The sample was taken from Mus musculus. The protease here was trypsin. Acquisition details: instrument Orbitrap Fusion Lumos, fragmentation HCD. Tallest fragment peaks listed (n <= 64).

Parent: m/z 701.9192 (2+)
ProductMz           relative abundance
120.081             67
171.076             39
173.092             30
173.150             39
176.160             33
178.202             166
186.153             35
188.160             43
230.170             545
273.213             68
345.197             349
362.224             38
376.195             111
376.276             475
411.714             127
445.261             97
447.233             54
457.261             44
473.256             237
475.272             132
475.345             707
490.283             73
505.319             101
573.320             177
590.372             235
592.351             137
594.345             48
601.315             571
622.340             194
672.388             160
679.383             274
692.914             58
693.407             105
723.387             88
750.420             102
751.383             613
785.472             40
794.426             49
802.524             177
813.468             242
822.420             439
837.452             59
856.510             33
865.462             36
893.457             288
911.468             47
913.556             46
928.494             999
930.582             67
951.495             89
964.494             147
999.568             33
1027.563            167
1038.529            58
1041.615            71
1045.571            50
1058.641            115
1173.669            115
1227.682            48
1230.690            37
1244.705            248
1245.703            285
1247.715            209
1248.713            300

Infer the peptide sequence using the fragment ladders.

Precursor neutral mass is 1401.824 Da (m/z 701.9192, charge state 2+).

y ladder from the C-terminus, baseline water + proton = 19.018:
y1 376.276: +357.258 = K(+229.16)
y2 475.345: +99.069 = V
y3 590.372: +115.027 = D
y5 802.524: +212.152 = possibly L/I + V
y6 930.582: +128.058 = Q
y7 1058.641: +128.059 = Q
Last y ion to MH+: 344.19 = D with the terminal +229.16

b series (read from the N-terminus; start 1.007, a proton):
b1 345.197: +344.190 = D with the terminal +229.16
b2 473.256: +128.059 = Q
b3 601.315: +128.059 = Q
b5 813.468: +212.153 = possibly L/I + V
b6 928.494: +115.026 = D
b7 1027.563: +99.069 = V
MH+ - H2O - last b ion: 357.26 = K(+229.16)

The steps fix (tmt)-DQQ[212.153 Da]DVK(tmt), where a mass stands for residues that they leave open.

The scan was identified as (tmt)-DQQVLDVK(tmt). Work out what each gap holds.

212.153 Da is VL, whose residues add up to 212.152.
Peptide mass: 1401.823 Da (calculated).

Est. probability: 0.99
Fragment annotation: 230.170 tag ion; 345.197 b1; 376.276 y1; 445.261 a2; 473.256 b2; 475.345 y2; 573.320 a3; 590.372 y3; 601.315 b3; 692.914 p-H2O 2+; 693.407 p-NH3 2+; 785.472 a5; 802.524 y5; 813.468 b5; 911.468 b6-NH3; 913.556 y6-NH3; 928.494 b6; 930.582 y6; 999.568 a7; 1027.563 b7; 1041.615 y7-NH3; 1058.641 y7